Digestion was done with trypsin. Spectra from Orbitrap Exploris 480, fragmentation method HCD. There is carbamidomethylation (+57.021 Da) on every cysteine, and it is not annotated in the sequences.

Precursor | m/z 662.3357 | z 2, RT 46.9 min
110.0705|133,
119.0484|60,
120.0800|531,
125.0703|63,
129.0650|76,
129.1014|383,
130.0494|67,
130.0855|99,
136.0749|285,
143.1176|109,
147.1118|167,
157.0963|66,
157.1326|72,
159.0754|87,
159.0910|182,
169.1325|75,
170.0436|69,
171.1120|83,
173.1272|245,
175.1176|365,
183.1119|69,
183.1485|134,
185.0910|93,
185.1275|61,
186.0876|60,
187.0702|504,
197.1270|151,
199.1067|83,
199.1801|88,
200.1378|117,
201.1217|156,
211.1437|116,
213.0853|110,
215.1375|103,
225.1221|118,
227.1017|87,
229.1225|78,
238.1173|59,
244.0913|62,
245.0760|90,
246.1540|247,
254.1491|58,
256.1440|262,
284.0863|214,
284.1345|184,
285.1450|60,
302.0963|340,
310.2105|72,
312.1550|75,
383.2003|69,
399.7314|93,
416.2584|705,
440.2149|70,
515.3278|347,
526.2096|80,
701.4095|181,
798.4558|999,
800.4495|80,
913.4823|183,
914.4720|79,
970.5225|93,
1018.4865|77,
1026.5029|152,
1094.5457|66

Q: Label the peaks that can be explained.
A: [(175.1176, "y1"), (246.1540, "y2"), (416.2584, "y4"), (515.3278, "y5"), (701.4095, "y6"), (798.4558, "y7"), (399.7314, "y7^2+"), (913.4823, "y8"), (225.1221, "b2"), (526.2096, "b5"), (197.1270, "a2"), (254.1491, "a3"), (284.0863, "int. GED-H2O"), (302.0963, "int. GED"), (159.0910, "imm W")]

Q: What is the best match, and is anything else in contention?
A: [-17.0265]-QLGEDPWVGIAR
Confidence: high, 99%

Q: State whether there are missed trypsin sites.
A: Zero.

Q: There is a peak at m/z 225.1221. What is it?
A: The peak at m/z 225.1221 is assigned to b2, which represents the first 2 residues (QL), charge 1+.